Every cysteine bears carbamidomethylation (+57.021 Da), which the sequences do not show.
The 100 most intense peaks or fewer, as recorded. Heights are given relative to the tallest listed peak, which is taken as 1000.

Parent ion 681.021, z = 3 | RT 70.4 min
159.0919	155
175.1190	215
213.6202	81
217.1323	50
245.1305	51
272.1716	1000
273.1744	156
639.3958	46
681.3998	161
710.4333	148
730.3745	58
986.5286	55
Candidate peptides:
1) RIGQIAAFEADGSLQPDPR 0.90
PTMs: none | Chemical formula: C88H141N27O29 | Monoisotopic mass: 2040.0389 Da | Intensity explained: 74% | Backbone bonds with an ion: 5 of 18
Ion assignments:
272.1716 y(2)
175.1190 y(1)
273.1744 y(2) M+1
710.4333 b(7)
986.5286 b(9)
639.3958 b(6)

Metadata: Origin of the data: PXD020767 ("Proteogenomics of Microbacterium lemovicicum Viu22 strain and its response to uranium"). The sample material stems from Microbacterium sp. LEw-1055. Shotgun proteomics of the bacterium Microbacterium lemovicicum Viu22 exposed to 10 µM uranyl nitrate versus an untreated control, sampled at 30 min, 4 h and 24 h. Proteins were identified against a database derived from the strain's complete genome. Protease: trypsin. Spectrometer: Q Exactive HF.